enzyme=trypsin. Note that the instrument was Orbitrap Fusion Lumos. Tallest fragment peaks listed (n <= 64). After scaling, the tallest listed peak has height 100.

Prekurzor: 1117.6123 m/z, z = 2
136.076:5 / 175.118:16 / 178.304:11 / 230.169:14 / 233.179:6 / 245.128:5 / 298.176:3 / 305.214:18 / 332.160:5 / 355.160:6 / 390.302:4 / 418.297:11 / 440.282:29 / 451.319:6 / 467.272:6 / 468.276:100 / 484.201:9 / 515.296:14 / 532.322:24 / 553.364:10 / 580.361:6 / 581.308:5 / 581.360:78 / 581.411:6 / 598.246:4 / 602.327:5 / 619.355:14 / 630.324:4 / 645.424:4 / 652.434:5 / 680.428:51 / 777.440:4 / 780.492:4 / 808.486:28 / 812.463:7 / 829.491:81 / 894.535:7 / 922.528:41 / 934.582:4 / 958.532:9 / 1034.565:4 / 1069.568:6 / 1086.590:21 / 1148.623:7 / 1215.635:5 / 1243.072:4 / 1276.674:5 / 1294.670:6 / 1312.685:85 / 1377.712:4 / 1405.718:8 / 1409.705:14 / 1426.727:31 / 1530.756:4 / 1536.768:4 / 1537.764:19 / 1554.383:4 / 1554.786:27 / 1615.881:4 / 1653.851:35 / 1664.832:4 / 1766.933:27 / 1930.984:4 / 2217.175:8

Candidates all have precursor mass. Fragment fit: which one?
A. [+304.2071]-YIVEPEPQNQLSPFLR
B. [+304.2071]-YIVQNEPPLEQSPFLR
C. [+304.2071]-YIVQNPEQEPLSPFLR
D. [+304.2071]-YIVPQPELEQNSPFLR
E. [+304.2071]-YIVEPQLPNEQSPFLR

Select C ([+304.2071]-YIVQNPEQEPLSPFLR).

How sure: 99%
Peaks accounted for: 468.28 (b1); 1312.69 (y11); 829.49 (y7); 581.36 (b2); 680.43 (b3); 922.53 (b5); 1653.85 (y14); 1426.73 (y12); 440.28 (a1); 808.49 (b4); 1554.79 (y13); 1766.93 (y15); 532.32 (y4); 1086.59 (y9); 1537.76 (y13-NH3); 305.21 (cleaved tag); 175.12 (y1); 619.36 (y5); 515.30 (y4-NH3); 1409.71 (y12-NH3); 553.36 (a2); 484.20 (internal-PEQE); 958.53 (y8); 1405.72 (b9); 812.46 (y7-NH3); 894.54 (a5); 1148.62 (b7); 355.16 (internal-PEQ); 1294.67 (y11-H2O); 1069.57 (y9-NH3); 245.13 (internal-PF); 1276.67 (b8); 602.33 (y5-NH3); 332.16 (internal-SPF); 136.08 (immonium Y); 652.43 (a3); 1215.64 (y10); 780.49 (a4); 1536.77 (y13-H2O); 298.18 (internal-PLS)